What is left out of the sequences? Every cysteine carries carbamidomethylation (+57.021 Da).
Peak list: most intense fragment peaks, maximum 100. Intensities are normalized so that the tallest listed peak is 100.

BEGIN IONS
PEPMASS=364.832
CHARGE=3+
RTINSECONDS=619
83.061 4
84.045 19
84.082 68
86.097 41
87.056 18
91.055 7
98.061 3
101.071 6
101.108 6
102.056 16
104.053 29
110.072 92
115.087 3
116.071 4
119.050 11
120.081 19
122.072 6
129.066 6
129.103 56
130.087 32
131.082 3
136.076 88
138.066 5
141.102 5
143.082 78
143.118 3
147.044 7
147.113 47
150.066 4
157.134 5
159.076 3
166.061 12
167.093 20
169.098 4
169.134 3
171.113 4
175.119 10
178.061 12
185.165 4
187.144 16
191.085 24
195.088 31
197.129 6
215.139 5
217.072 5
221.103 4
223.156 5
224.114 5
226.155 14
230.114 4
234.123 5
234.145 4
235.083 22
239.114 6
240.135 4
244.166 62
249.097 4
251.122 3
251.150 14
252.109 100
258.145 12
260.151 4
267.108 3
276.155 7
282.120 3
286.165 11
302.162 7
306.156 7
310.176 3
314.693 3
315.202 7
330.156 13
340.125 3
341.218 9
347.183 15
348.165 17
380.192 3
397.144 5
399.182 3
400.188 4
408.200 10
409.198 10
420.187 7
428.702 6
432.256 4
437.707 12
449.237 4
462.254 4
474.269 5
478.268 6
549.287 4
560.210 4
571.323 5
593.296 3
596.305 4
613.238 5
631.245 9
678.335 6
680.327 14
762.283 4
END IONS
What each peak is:
84.082 → imm(K-NH3)
101.108 → imm(K)
104.053 → imm(M)
110.072 → imm(H)
129.103 → y1-H2O
130.087 → y1-NH3
136.076 → imm(Y)
147.113 → y1
191.085 → a2
226.155 → y2-H2O
244.166 → y2
282.120 → int GHS
315.202 → y3
340.125 → int HSD
400.188 → y7-H2O++
409.198 → y7++
428.702 → y8-H2O++
437.707 → y8++
478.268 → y4
593.296 → y5
680.327 → y6
Ranking: {"SMGHSDYAPK": "very high"}
Modified residues: none
Elemental formula: C46H69N13O16S
Theoretical neutral mass: 1091.4706 Da
Matched intensity: 43%
Bonds covered: 8 of 9
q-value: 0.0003
Observed mass: 1091.474 Da

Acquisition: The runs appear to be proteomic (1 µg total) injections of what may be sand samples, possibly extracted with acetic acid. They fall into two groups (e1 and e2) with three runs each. Proteins were proteolysed with trypsin. Precursor fragmentation: HCD.